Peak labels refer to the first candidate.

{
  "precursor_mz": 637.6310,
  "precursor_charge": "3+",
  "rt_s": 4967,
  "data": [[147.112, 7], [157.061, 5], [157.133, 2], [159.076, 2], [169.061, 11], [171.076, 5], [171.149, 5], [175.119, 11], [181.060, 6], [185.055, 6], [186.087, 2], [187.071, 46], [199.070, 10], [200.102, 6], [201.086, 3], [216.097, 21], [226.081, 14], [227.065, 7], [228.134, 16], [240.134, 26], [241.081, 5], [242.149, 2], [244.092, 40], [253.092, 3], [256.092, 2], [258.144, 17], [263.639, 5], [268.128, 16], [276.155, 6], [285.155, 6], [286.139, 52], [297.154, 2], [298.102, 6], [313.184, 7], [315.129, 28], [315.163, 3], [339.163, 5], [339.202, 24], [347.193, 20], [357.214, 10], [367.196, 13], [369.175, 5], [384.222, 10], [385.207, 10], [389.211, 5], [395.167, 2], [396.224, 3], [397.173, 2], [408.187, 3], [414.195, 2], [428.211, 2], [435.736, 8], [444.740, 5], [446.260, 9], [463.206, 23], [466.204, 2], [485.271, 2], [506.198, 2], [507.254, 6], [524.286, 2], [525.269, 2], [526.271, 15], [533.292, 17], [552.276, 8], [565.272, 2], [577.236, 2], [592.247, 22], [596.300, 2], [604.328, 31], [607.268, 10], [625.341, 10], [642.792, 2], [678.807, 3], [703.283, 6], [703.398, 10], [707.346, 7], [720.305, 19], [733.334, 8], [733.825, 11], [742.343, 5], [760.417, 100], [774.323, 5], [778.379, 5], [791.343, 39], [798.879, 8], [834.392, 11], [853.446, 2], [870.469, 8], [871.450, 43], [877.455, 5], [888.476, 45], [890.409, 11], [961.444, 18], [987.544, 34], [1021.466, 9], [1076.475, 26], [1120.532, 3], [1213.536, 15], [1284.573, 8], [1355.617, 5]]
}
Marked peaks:
| m/z | ion |
|---|---|
| 175.119 | y1 +R |
| 463.206 | y4 +GQC |
| 592.247 | y5 +E |
| 720.305 | y6 +Q |
| 791.343 | y7 +A |
| 890.409 | y8 +V |
| 961.444 | y9 +A |
| 1076.475 | y10 +D |
| 1213.536 | y11 +H |
| 607.268 | y11 2+ |
| 1284.573 | y12 +A |
| 642.792 | y12 2+ |
| 1355.617 | y13 +A |
| 742.343 | y14 2+ +Q |
| 798.879 | y15 2+ +I |
| 834.392 | y16 2+ +A |
| 244.092 | b2 +NE |
| 315.129 | b3 +A |
| 428.211 | b4 +I |
| 1021.466 | b10 |
| 1120.532 | b11 +V |
| 703.283 | y6-NH3 |
| 774.323 | y7-NH3 |
| 733.334 | y14-H2O 2+ |
| 733.825 | y14-NH3 2+ |
| 226.081 | b2-H2O |
| 227.065 | b2-NH3 |
| 298.102 | b3-NH3 |
| 216.097 | a2 |
| 242.149 | internal-AVA |
| 286.139 | internal-DAV |
| 313.184 | internal-AIQ |
| 384.222 | internal-AIQA |
| 395.167 | internal-AAHD |
Top hit: NEAIQAAHDAVAQEGQCR
Chance of being right: 99%
Modified residues: none; Formula: C76H123N27O29S; Calculated mass: 1909.8701 Da; Backbone bonds with an ion: 14 of 17; Residues whose order the peaks leave open: N1-E2, G15-C17

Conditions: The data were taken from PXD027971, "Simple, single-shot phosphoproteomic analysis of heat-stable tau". The study's record names Macaca mulatta and Rattus norvegicus. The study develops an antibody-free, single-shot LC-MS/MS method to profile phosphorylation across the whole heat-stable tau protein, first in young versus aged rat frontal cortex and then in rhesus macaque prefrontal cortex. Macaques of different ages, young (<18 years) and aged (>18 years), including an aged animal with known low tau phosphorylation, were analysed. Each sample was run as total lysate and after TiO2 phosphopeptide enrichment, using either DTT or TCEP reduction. Protease for the digest: trypsin. Spectra from Q Exactive.